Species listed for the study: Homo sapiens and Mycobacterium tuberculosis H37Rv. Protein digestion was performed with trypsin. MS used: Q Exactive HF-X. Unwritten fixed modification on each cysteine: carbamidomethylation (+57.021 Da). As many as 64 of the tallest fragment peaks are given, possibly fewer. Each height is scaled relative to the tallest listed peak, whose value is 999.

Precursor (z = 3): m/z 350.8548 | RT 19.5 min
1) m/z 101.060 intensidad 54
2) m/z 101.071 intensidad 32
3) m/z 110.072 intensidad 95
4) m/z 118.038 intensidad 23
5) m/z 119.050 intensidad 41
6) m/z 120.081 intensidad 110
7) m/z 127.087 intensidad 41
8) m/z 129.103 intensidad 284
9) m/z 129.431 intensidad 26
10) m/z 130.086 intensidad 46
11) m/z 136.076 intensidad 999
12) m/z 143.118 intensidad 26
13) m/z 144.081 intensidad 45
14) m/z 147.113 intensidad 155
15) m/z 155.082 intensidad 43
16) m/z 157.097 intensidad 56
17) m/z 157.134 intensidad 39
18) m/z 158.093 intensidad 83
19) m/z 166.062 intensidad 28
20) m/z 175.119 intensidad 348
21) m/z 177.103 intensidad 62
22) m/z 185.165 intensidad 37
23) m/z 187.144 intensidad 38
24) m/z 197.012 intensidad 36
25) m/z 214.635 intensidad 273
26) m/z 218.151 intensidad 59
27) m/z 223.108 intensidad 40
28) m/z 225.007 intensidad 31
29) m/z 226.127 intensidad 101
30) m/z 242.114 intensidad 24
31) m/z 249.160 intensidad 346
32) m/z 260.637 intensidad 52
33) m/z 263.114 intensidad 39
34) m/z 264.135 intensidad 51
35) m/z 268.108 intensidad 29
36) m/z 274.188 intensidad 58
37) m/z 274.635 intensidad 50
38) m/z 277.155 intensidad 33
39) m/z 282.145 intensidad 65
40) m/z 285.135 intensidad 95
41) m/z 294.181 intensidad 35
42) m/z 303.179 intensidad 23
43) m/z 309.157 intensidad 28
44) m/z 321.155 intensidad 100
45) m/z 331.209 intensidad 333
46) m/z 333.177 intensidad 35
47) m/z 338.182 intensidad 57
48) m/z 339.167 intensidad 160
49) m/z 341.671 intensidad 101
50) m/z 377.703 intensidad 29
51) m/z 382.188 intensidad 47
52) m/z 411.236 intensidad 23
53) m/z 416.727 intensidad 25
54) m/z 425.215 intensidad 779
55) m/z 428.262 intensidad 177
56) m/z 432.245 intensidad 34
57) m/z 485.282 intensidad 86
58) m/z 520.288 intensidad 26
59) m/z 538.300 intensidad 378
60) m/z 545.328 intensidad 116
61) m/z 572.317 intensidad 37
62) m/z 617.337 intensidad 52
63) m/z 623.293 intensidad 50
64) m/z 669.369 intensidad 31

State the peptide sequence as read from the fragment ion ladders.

From precursor m/z 350.8548 and charge 3+, the neutral mass comes to 1049.543 Da.

Beginning at water plus a proton (19.018), read the y ions from the C-terminus:
y1 175.119: +156.101 = R
y2 274.188: +99.069 = V
y3 331.209: +57.021 = G
y4 428.262: +97.053 = P
y5 485.282: +57.020 = G
y6 572.317: +87.035 = S
y7 669.369: +97.052 = P
Between the last y ion and the whole peptide (MH+): 381.18 = a stretch that the mass alone does not identify

Beginning at a proton (1.007), read the b ions from the N-terminus:
b2 285.135: +284.128 = a gap that may be F + H (this step gives no order)
b3 382.188: +97.053 = P
b? 623.293: +241.105 = a stretch that the mass alone does not identify

These steps get as far as <gap 284.128>PPSGPGVR, leaving the gaps open.

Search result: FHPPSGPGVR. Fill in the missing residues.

The gap of 284.128 is FH, calculated 284.127.
Calculated mass 1049.541 Da; observed 1049.543 Da.

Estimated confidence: 0.99
What each peak is: 175.12 = y1, 274.19 = y2, 331.21 = y3, 428.26 = y4, 214.64 = y4²⁺, 485.28 = y5, 572.32 = y6, 669.37 = y7, 285.14 = b2, 382.19 = b3, 623.29 = b6, 158.09 = y1-NH3, 411.24 = y4-NH3, 274.64 = b5-H2O²⁺, 242.11 = internal PSG, 264.14 = internal PPS-H2O, 282.15 = internal PPS, 339.17 = internal PPSG, 110.07 = imm(H), 120.08 = imm(F)